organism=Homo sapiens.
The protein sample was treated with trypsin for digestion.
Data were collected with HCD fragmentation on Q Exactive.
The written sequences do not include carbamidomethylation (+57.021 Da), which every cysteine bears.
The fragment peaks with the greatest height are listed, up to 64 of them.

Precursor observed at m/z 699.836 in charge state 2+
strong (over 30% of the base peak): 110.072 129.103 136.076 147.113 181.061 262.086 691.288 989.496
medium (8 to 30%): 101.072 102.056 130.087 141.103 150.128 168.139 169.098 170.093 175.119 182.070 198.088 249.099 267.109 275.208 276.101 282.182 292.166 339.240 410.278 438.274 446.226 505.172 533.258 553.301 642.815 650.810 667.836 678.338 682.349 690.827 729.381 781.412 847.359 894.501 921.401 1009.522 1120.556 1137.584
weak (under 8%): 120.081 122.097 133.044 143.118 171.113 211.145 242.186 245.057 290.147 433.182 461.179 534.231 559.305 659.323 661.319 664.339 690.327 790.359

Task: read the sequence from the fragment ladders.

Since the precursor at m/z 699.836 has charge 2+, its neutral mass is 1397.657 Da.

y ions read from the C-terminal end; the starting point is water plus a proton (19.018):
y1 147.113: +128.095 = K
y2 275.208: +128.095 = K
y3 438.274: +163.066 = Y
y4 553.301: +115.027 = D
y5 682.349: +129.048 = E
y6 781.412: +99.063 = V
y7 894.501: +113.089 = L/I
y8 1009.522: +115.021 = D
y9 1137.584: +128.062 = Q
Gap from the last y ion to MH+: 261.08 = possibly C(+57.02) + T, or M(+15.99) + N (order not shown)

b ladder (N-terminus first), start = proton (1.007):
b2 262.086: +261.079 = possibly C(+57.02) + T, or M(+15.99) + N (order not shown)
b4 505.172: +243.086 = possibly D + Q, or E + N, or G + W (order not shown)

Sequence with mass gaps: {261.079}QDLVEDYKK. Each L may be isoleucine.

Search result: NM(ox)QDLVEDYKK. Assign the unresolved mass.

The gap of 261.079 is NM(ox), calculated 261.078.
Its calculated mass is 1397.650 Da, and the precursor gives 1397.657.

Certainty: secure, 99%
Assigned peaks: 101.072 [Q immonium], 102.056 [E immonium], 129.103 [y1-H2O], 130.087 [y1-NH3], 136.076 [Y immonium], 147.113 [y1], 198.088 [b2-CH4SO], 245.057 [b2-NH3], 262.086 [b2], 275.208 [y2], 438.274 [y3], 505.172 [b4], 553.301 [y4], 642.815 [y10(2+)], 664.339 [y5-H2O], 667.836 [precursor-CH4SO(2+)], 682.349 [y5], 690.827 [precursor-H2O(2+)], 781.412 [y6], 894.501 [y7], 1009.522 [y8], 1120.556 [y9-NH3], 1137.584 [y9]
Likely also present: APLKPYPVSPSDK/2 at m/z 699.89, with 169.098 [b2], 282.182 [b3], 410.278 [b4], 446.226 [y4], 533.258 [y5], 729.381 [y7], 989.496 [y9]